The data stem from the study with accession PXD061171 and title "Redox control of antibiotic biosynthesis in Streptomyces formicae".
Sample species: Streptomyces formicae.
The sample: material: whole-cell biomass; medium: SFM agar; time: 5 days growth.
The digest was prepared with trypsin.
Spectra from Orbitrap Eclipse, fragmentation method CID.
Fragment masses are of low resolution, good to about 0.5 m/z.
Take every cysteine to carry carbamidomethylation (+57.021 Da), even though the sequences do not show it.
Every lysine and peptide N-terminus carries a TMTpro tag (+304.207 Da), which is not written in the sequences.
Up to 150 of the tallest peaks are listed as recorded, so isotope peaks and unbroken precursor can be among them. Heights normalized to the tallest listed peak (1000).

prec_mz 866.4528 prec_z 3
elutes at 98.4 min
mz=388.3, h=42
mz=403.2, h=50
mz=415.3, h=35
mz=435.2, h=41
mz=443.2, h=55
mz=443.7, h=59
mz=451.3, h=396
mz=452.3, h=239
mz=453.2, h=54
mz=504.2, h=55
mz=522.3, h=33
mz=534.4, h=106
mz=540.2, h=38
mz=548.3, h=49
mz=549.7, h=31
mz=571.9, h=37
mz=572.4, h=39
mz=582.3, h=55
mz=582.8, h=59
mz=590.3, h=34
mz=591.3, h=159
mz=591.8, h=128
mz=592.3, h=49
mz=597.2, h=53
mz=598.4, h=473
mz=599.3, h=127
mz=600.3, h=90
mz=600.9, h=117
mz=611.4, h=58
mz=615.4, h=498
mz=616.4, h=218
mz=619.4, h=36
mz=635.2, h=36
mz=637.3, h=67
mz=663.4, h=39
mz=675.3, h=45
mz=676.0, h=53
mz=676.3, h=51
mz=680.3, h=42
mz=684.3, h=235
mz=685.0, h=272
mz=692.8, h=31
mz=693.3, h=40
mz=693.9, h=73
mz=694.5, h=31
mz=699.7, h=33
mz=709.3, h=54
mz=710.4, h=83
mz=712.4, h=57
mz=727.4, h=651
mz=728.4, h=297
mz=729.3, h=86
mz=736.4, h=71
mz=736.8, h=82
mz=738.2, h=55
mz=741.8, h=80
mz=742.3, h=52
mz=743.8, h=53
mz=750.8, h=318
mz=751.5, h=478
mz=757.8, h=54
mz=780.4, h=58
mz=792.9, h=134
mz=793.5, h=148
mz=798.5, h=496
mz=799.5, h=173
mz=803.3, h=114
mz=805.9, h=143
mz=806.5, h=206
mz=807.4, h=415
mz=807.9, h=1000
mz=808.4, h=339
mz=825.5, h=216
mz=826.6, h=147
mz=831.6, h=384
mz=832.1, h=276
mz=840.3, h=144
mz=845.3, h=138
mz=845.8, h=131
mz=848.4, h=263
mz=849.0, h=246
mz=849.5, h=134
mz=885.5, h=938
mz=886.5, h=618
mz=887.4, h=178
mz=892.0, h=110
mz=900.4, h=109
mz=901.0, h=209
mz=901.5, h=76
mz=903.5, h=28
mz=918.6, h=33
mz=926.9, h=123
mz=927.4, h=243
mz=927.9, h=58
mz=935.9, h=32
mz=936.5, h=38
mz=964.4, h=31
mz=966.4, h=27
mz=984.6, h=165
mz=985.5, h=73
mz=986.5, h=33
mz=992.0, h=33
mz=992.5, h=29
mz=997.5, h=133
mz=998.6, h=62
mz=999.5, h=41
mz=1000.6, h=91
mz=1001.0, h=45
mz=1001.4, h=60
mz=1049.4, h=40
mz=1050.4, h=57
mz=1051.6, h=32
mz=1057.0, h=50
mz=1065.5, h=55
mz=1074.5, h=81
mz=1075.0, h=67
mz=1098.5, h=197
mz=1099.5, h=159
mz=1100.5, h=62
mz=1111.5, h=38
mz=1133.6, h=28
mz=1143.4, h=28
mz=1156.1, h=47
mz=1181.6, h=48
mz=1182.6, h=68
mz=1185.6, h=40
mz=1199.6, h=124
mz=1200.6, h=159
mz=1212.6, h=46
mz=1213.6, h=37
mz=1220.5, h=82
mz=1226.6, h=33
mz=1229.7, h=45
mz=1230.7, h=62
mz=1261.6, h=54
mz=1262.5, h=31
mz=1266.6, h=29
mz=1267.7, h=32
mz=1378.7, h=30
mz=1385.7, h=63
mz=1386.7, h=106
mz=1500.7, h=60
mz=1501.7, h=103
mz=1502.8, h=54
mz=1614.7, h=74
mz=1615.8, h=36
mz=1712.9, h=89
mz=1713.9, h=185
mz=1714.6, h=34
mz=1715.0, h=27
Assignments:
807.9,b11++
885.5,y5
727.4,y3
886.5,y5 isotope
615.4,b2
798.5,y4
598.4,y2
451.3,y1
750.8,b10++ or y10++
728.4,y3 isotope
684.3,a3 or b9-H2O++
616.4,b2 isotope
825.5,b4
901.0,b13++
1098.5,b7
799.5,y4 isotope
984.6,y6
591.3,b8-H2O++
1099.5,b7 isotope
826.6,b4 isotope
997.5,b6
599.3,y2 isotope
1199.6,b8
1000.6,b15++
1712.9,b12
710.4,y3-NH3
1074.5,b16++
985.5,y6 isotope
1385.7,b9
998.6,b6 isotope
1500.7,b10
780.4,y4-H2O
712.4,b3
1181.6,b8-H2O
1212.6,y8
1213.6,y8 isotope
Peptide call: FYPLGDTTWDLVSAEM(ox)K - near certain
Formula: C107[13C]14H183N21[15N]4O35S
Theoretical neutral mass: 2596.3380 Da
Error: -0.6 ppm
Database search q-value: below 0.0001
Stretches of unproven order: F1-Y2, G5-D6